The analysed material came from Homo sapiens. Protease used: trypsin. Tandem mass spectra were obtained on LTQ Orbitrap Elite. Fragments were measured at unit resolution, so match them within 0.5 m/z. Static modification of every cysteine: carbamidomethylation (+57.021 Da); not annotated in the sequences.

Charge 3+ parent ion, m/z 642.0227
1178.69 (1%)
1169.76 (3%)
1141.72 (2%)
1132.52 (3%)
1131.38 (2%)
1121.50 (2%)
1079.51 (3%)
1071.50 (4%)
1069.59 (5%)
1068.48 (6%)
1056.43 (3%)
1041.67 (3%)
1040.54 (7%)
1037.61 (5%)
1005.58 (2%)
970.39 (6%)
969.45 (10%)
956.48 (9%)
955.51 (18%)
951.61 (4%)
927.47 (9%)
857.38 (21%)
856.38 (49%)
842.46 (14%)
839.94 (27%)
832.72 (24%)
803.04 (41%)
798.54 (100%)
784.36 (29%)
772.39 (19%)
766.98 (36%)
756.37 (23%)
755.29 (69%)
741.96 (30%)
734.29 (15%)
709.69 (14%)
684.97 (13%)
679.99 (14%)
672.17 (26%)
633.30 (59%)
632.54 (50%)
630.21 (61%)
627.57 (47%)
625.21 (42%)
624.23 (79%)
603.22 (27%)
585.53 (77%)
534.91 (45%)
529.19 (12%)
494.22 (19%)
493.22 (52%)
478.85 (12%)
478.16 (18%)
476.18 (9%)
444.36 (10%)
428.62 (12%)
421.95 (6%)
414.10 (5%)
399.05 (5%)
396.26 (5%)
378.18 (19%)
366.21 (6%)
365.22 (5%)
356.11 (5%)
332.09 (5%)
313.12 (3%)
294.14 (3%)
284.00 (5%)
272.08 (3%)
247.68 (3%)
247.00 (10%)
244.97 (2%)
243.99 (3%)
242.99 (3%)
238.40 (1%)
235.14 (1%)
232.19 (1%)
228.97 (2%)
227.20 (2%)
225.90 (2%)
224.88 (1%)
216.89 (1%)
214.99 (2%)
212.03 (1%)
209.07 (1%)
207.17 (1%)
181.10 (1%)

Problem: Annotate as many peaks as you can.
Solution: 366.21 y3 | 755.29 y6 | 378.18 y6^2 | 856.38 y7 | 428.62 y7^2 | 969.45 y8 | 332.09 b4 | 672.17 b7 | 842.46 b9 | 421.95 b9^2 | 955.51 b10 | 1068.48 b11 | 534.91 b11^2 | 1169.76 b12 | 585.53 b12^2 | 478.16 b10^2 or y4-17 | 927.47 y17^2 or a10 | 756.37 y6 isotope | 857.38 y7 isotope | 956.48 b10 isotope | 970.39 y8 isotope | 1069.59 b11 isotope

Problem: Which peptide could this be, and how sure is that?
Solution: {"AGAK[Label:2H(4)]PDQIGIITPYEGQR[Label:13C(6)]": "99%"}

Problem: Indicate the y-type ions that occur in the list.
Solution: y3, y6, y7 and y8.

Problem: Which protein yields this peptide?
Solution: Regulator of nonsense transcripts 1 (UPF1, Q92900), residues 794 to 811.